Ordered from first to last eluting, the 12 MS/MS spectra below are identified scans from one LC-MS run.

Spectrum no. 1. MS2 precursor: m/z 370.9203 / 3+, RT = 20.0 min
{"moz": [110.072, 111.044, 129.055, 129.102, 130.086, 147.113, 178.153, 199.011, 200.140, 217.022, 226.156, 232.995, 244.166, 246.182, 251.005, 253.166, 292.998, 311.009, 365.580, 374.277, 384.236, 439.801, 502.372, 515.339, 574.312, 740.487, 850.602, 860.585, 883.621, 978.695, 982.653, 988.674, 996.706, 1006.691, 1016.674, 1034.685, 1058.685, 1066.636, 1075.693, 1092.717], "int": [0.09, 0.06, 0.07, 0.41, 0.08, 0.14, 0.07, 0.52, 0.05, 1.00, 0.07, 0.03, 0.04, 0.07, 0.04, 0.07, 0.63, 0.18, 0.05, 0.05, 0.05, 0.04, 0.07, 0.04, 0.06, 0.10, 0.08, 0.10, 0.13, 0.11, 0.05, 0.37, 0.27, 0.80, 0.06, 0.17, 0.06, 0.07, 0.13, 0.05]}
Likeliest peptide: NLRPKKKVK (0.90)
Modified residues: none | Molecular formula: C50H95N17O11 | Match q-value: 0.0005 | Protein match: Ubiquitin-ribosomal protein eL40 fusion protein (UBA52, P62987) | Neutral mass: 1109.739 Da | Residues the ladder does not order: P4-K5
Explained peaks: 129.102 (y1-H2O), 130.086 (y1-NH3), 147.113 (y1), 200.140 (a2), 246.182 (y2), 374.277 (y3), 384.236 (b3), 502.372 (y4), 883.621 (y7), 996.706 (y8)

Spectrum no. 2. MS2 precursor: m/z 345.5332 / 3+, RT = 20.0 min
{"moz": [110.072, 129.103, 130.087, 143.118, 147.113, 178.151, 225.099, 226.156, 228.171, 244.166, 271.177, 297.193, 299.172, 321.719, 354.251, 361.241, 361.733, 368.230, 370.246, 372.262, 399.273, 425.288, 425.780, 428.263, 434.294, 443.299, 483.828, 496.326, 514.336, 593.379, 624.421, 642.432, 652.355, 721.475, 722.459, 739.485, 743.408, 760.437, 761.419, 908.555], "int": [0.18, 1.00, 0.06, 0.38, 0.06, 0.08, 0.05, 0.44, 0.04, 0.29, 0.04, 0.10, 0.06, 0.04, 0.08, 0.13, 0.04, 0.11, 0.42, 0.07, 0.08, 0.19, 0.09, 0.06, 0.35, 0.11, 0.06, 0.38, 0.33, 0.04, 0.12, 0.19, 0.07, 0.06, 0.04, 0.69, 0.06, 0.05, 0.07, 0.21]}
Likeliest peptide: RIASHSHVK (0.90)
Modified residues: none | Molecular formula: C44H75N17O12 | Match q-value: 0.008 | Protein match: RuvB-like 1 (RUVBL1, Q9Y265) | Neutral mass: 1033.578 Da | Residues the ladder does not order: R1-S4, H5-S6, H7-V8
Explained peaks: 110.072 (Imm-H), 129.103 (y1-H2O), 130.087 (y1-NH3), 147.113 (y1), 228.171 (y2-H2O), 428.263 (b4), 652.355 (b6)

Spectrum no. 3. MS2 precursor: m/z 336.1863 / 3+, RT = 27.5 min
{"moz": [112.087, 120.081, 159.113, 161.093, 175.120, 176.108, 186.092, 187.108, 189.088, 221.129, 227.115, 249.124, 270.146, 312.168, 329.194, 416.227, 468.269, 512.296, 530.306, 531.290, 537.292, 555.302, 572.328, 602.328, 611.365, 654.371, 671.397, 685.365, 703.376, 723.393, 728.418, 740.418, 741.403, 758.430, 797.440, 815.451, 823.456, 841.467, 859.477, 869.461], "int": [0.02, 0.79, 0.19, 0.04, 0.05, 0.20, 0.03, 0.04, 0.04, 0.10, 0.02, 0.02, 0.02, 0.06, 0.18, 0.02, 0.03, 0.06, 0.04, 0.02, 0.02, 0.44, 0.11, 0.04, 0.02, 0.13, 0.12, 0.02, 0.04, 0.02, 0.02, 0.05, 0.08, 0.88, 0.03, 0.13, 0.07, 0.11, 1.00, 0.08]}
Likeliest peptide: FTSVSRPGR (0.99)
Modified residues: none | Molecular formula: C43H71N15O13 | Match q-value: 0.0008 | Protein match: HLA class I histocompatibility antigen, A alpha chain (HLA-A, P04439) | Neutral mass: 1005.537 Da | Residues the ladder does not order: S5-R6, P7-G8
Explained peaks: 112.087 (Imm-R-NH3), 120.081 (Imm-F), 159.113 (internal-SV-CO), 161.093 (internal-TS-CO), 175.120 (y1), 187.108 (internal-SV), 189.088 (internal-TS), 221.129 (a2), 249.124 (b2), 312.168 (y3-NH3), 329.194 (y3), 468.269 (y4-NH3), 555.302 (y5-NH3), 572.328 (y5), 654.371 (y6-NH3), 671.397 (y6), 740.418 (y7-H2O), 741.403 (y7-NH3), 758.430 (y7), 841.467 (y8-H2O), 859.477 (y8)

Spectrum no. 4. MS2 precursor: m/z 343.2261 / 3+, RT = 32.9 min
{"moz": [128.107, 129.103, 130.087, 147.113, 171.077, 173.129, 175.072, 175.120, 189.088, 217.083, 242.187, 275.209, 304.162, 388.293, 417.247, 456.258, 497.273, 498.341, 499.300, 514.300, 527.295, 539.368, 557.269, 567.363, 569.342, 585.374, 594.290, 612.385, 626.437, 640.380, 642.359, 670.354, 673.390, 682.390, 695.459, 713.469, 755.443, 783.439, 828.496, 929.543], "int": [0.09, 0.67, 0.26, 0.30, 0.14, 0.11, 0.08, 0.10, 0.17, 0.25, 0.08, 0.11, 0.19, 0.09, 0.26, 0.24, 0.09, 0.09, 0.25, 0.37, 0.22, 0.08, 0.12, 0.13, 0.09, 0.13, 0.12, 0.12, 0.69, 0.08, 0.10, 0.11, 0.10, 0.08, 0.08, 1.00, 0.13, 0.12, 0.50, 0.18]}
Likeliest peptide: ALRDALLKK (0.99)
Modified residues: none | Molecular formula: C46H86N14O12 | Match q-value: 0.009 | Protein match: Protein SDA1 homolog (SDAD1, Q9NVU7) | Neutral mass: 1026.656 Da | Residues the ladder does not order: A1-D4
Explained peaks: 129.103 (y1-H2O), 130.087 (y1-NH3), 147.113 (y1), 275.209 (y2), 388.293 (y3), 456.258 (b4), 499.300 (a5), 527.295 (b5), 612.385 (a6), 640.380 (b6)

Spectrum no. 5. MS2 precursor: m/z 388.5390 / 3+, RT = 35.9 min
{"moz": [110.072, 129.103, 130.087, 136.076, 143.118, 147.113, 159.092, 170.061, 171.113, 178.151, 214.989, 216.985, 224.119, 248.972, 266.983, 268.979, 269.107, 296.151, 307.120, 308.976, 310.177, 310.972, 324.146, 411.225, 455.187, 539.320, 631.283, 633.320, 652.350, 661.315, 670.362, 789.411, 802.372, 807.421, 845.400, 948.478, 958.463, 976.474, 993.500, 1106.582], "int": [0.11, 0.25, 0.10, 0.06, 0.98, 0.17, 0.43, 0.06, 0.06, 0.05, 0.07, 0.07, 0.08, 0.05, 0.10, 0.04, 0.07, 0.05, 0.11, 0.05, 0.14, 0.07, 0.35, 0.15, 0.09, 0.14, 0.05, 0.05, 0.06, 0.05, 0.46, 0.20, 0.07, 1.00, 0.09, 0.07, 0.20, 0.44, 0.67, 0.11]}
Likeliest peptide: GLWHMKTYK (0.99)
Modified residues: none | Molecular formula: C55H82N14O12S | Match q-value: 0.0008 | Neutral mass: 1162.595 Da | Residues the ladder does not order: none
Explained peaks: 110.072 (Imm-H), 129.103 (y1-H2O), 130.087 (y1-NH3), 136.076 (Imm-Y), 143.118 (a2), 147.113 (y1), 159.092 (Imm-W), 171.113 (b2), 269.107 (internal-HM), 296.151 (internal-WH-CO), 310.177 (y2), 324.146 (internal-WH), 411.225 (y3), 455.187 (internal-WHM), 539.320 (y4), 652.350 (y5-H2O), 670.362 (y5), 789.411 (y6-H2O), 807.421 (y6), 976.474 (y7-NH3), 993.500 (y7), 1106.582 (y8)

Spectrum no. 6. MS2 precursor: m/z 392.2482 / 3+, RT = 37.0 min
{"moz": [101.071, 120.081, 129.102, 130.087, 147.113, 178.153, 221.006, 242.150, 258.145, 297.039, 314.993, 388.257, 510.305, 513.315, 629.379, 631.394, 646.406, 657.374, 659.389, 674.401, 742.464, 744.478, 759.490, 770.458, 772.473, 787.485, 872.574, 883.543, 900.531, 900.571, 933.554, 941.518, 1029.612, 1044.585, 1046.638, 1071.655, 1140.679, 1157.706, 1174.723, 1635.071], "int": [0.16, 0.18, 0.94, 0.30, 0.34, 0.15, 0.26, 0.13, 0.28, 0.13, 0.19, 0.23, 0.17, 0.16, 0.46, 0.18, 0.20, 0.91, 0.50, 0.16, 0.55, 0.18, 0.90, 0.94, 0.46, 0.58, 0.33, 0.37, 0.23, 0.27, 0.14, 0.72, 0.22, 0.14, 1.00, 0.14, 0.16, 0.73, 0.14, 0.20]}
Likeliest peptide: KIREFILQK (0.99)
Modified residues: none | Molecular formula: C55H95N15O13 | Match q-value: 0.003 | Protein match: Vacuolar protein sorting-associated protein 52 homolog (VPS52, Q8N1B4) | Neutral mass: 1173.723 Da | Residues the ladder does not order: R3-F5
Explained peaks: 101.071 (Imm-Q), 120.081 (Imm-F), 129.102 (y1-H2O), 130.087 (y1-NH3), 147.113 (y1), 242.150 (internal-LQ), 258.145 (y2-NH3), 388.257 (y3), 510.305 (b4-NH3), 646.406 (a5), 657.374 (b5-NH3), 674.401 (b5), 759.490 (a6), 770.458 (b6-NH3), 787.485 (b6), 872.574 (a7), 883.543 (b7-NH3), 900.571 (b7), 933.554 (y7), 1029.612 (y8-NH3), 1046.638 (y8)

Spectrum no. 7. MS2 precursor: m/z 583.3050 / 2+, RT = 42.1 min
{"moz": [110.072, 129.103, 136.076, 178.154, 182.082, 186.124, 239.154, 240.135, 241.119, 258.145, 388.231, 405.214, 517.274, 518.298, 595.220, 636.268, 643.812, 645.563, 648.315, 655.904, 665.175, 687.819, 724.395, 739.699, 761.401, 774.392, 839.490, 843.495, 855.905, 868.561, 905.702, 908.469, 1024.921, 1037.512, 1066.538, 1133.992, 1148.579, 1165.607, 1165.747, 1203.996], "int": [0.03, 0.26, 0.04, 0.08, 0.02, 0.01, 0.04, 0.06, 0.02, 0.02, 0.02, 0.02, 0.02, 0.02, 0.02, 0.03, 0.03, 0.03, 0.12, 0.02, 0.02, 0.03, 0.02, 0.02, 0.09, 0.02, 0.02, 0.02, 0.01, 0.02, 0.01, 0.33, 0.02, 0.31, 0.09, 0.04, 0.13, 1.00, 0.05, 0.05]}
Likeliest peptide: KEFLMENRV (0.99)
Modified residues: none | Molecular formula: C51H84N14O15S | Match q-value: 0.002 | Protein match: CST complex subunit STN1 (STN1, Q9H668) | Neutral mass: 1164.595 Da | Residues the ladder does not order: N7-V9
Explained peaks: 240.135 (b2-H2O), 241.119 (b2-NH3), 258.145 (b2), 388.231 (y3), 405.214 (b3), 517.274 (y4), 518.298 (b4), 648.315 (y5), 761.401 (y6), 908.469 (y7), 1037.512 (y8), 1165.607 (p)

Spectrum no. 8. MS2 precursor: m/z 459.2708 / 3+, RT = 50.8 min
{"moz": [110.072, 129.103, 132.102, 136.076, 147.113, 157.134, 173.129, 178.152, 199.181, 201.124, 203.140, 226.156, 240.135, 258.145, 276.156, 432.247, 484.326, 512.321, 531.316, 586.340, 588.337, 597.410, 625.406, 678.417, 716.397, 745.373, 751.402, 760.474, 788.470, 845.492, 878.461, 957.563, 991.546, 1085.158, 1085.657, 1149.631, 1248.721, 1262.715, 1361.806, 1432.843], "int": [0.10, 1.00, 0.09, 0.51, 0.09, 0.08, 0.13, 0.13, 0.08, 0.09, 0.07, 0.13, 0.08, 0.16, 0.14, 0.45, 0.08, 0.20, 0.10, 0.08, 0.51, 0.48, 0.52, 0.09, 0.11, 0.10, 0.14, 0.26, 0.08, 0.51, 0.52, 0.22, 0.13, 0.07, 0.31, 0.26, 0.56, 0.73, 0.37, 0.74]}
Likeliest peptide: ILRELYGVGVEK (0.99)
Modified residues: none | Molecular formula: C63H106N16O18 | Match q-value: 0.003 | Protein match: Replication factor C subunit 3 (RFC3, P40938) | Neutral mass: 1374.791 Da | Residues the ladder does not order: R3-E4, G9-V10
Explained peaks: 129.103 (y1-H2O), 136.076 (Imm-Y), 147.113 (y1), 199.181 (a2), 258.145 (y2-H2O), 276.156 (y2), 432.247 (y4), 484.326 (a4), 512.321 (b4), 531.316 (y5), 588.337 (y6), 597.410 (a5), 625.406 (b5), 751.402 (y7), 760.474 (a6), 788.470 (b6), 845.492 (b7), 1149.631 (y10), 1262.715 (y11)

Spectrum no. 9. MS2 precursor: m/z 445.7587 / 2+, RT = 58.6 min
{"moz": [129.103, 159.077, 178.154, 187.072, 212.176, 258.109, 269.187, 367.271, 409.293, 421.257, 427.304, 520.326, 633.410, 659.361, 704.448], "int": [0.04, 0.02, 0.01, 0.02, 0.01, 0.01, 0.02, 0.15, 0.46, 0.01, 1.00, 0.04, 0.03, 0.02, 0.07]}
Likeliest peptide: GEALVRFV (0.90)
Modified residues: none | Molecular formula: C41H67N11O11 | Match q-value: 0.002 | Protein match: Epithelial splicing regulatory protein 1 (ESRP1, Q6NXG1) | Neutral mass: 889.503 Da | Residues the ladder does not order: G1-E2, R6-V8
Explained peaks: 159.077 (a2), 187.072 (b2), 258.109 (b3), 421.257 (y3), 520.326 (y4), 633.410 (y5), 704.448 (y6)

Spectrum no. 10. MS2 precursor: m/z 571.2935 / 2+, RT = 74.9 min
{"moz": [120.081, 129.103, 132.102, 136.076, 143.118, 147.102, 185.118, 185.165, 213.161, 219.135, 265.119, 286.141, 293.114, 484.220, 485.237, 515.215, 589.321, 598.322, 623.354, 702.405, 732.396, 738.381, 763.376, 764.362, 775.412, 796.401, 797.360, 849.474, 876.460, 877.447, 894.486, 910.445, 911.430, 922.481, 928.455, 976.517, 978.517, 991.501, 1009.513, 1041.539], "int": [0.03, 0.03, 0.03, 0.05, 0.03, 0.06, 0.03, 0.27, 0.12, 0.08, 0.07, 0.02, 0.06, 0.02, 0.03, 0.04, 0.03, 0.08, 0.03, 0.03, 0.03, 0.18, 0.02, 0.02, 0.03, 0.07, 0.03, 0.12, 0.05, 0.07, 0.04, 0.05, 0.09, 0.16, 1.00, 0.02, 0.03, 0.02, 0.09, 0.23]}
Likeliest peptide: YEFLDKLDV (0.90)
Modified residues: none | Molecular formula: C54H80N10O17 | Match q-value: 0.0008 | Protein match: 26S proteasome non-ATPase regulatory subunit 3 (PSMD3, O43242) | Neutral mass: 1140.572 Da | Residues the ladder does not order: D5-V9
Explained peaks: 120.081 (Imm-F), 136.076 (Imm-Y), 265.119 (a2), 293.114 (b2), 589.321 (y5), 702.405 (y6), 849.474 (y7), 978.517 (y8)

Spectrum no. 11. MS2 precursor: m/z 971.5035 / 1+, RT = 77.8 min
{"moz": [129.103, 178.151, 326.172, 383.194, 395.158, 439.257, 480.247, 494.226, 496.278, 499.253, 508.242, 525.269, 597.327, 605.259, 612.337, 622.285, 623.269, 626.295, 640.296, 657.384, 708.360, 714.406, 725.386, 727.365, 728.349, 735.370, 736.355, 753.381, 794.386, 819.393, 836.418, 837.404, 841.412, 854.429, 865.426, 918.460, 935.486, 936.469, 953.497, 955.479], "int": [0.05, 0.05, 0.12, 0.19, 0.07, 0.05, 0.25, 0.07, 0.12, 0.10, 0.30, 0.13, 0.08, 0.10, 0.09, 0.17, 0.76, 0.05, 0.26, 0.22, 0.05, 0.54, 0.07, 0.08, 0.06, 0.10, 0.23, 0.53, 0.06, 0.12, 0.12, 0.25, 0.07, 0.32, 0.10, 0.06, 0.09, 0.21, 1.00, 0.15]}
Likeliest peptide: QEGPLDLTV (0.99)
Modified residues: none | Molecular formula: C42H70N10O16 | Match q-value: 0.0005 | Protein match: Ligand-dependent nuclear receptor corepressor-like protein (LCORL, Q8N3X6) | Neutral mass: 970.496 Da | Residues the ladder does not order: Q1-E2, P4-L5
Explained peaks: 326.172 (internal-PLD), 383.194 (internal-GPLD), 395.158 (b4-NH3), 439.257 (internal-PLDL), 508.242 (b5-NH3), 525.269 (b5), 622.285 (b6-H2O), 623.269 (b6-NH3), 640.296 (b6), 657.384 (y6), 714.406 (y7), 725.386 (a7), 735.370 (b7-H2O), 736.355 (b7-NH3), 753.381 (b7), 836.418 (b8-H2O), 837.404 (b8-NH3), 854.429 (b8), 953.497 (p-H2O)

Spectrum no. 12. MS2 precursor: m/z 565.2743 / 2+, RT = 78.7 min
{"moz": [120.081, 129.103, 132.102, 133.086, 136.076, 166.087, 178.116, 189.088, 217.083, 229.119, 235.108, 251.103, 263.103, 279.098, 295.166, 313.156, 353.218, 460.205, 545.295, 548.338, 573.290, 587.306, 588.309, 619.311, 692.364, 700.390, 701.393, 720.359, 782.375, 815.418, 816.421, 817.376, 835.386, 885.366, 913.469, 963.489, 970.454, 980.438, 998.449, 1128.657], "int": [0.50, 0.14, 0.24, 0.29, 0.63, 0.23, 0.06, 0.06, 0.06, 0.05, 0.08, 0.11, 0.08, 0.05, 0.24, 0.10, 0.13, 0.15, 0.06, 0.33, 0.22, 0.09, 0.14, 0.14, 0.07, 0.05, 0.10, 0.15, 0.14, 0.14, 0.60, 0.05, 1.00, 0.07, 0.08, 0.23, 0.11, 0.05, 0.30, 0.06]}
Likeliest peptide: SEKDIFDYI (0.99)
Modified residues: none | Molecular formula: C52H76N10O18 | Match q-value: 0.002 | Protein match: DNA polymerase beta (POLB, P06746) | Neutral mass: 1128.534 Da | Residues the ladder does not order: S1-E2, K3-D4
Explained peaks: 120.081 (Imm-F), 132.102 (y1), 136.076 (Imm-Y), 189.088 (a2), 217.083 (b2), 229.119 (internal-DI), 235.108 (internal-FD-CO), 251.103 (internal-DY-CO), 263.103 (internal-FD), 279.098 (internal-DY), 295.166 (y2), 460.205 (b4), 545.295 (a5), 573.290 (b5), 692.364 (a6), 720.359 (b6), 817.376 (b7-H2O), 835.386 (b7), 913.469 (y7), 970.454 (a8), 980.438 (b8-H2O), 998.449 (b8)

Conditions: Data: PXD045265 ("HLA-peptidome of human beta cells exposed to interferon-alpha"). Biological source: Homo sapiens. Immunopeptidomics of the human ECN90 beta-cell line, resting or exposed to interferon-alpha, to see how the cytokine changes the HLA class I peptide repertoire. Only interferon-alpha-treated runs are present in this subset, with biological replicates split into odd and even HPLC fractions. HLA-I immunoprecipitation with W6/32 antibody, peptides eluted in 10% acetic acid, fractionated by RP-HPLC (odd/even pools), analysed on Ultimate 3000 RSLCnano with Fusion Lumos, C18 column, DDA, label-free. Conditions of this sample: strain: ECN90 beta-cell line; material: pancreatic beta cells; treatment: interferon-alpha; fraction: even HPLC fractions pool. Enzyme field: none; sample not digested.